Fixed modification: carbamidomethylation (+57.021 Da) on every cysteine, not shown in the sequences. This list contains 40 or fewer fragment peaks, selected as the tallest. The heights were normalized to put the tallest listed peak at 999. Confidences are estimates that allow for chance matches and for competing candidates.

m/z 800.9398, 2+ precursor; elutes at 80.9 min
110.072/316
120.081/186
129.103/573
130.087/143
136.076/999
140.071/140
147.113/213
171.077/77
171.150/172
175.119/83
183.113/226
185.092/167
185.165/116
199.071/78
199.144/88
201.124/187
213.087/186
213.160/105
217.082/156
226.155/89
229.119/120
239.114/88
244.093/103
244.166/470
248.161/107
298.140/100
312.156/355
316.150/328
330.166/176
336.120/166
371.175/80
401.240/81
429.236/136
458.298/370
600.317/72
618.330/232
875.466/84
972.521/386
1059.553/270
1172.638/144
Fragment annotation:
ion	m/z
y1	147.113
y2	248.161
y4	458.298
y5	618.330
y8	875.466
y9	972.521
y10	1059.553
y11	1172.638
b2	201.124
b3	330.166
b4	429.236
y1-H2O	129.103
y1-NH3	130.087
y5-H2O	600.317
b2-H2O	183.113
b3-H2O	312.156
a4	401.240
int SEV-H2O	298.140
int SEV	316.150
int CPL	371.175
Assignment: ISEVLSPGTVCPLTK
P(correct): 0.99
Formula: C70H121N17O23S | Calculated mass: 1599.8542 Da | Mass error: +6.8 ppm | Matched intensity: 52% | Cleavages seen: 10 of 14 | Taxon: Mus musculus | Order not fixed by the main ion series: I1-S2, G8-V10, P12-L13

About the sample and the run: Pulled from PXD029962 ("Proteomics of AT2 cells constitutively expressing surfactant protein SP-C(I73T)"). Source species: Mus musculus. Experimental condition: strain: C57BL/6J; material: isolated lung alveolar type 2 cells; genotype: Sftpc I73T knock-in with Emc3 deletion in AT2 cells (I73T/CreERT;Emc3 flox/flox). Peptides were produced with trypsin as the protease. Instrument: Q Exactive HF; fragmentation: HCD.